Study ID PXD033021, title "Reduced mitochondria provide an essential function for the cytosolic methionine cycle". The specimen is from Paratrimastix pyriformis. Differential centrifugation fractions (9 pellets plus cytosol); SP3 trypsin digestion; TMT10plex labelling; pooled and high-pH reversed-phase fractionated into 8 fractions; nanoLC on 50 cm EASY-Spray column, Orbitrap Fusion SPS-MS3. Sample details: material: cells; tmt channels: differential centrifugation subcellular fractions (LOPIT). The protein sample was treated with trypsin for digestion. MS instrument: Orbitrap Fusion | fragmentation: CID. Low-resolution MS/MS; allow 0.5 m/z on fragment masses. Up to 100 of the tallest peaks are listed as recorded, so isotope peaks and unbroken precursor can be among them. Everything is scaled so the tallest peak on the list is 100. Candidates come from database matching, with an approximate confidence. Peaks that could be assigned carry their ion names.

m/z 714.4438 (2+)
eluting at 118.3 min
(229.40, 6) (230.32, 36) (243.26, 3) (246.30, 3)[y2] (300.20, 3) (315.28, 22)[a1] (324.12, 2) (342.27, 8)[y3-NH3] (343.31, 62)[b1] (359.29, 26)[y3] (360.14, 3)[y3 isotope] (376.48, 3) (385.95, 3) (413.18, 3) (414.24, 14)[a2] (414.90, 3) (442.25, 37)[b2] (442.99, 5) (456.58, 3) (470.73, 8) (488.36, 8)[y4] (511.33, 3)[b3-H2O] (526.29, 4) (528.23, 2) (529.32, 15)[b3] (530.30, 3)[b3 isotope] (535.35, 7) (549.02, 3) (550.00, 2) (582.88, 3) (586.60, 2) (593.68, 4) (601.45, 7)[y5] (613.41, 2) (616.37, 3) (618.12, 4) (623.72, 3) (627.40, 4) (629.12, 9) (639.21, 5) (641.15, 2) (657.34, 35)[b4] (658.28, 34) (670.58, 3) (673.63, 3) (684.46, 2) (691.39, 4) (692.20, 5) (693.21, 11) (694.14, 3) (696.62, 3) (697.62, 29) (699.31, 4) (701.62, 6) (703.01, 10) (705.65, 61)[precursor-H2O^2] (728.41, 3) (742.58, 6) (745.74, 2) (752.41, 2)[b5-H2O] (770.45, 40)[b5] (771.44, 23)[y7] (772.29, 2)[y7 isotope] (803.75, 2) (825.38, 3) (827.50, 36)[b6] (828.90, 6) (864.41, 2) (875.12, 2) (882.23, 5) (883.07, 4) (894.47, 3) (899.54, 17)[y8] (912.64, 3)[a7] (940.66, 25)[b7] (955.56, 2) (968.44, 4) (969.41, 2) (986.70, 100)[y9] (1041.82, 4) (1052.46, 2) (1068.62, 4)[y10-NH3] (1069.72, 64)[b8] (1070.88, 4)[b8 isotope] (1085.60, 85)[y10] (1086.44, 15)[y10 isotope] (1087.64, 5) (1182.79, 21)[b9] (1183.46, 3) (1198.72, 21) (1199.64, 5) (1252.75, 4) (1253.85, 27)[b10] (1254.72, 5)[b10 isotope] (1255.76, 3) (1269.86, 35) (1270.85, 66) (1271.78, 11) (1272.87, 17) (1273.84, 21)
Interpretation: (+229.16)-LVSQLGLELAR, probability 0.99
PTMs: a TMT 6/10/11-plex tag on the N-terminus | Formula: C61[13C]4H115N16[15N]O18 | Theoretical neutral mass: 1426.8711 Da | Matched intensity: 61% | Source protein: Penicillin acylase 2 (PAPYR_10525, A0ABQ8UCX8) | Precursor neutral mass: 1426.873 Da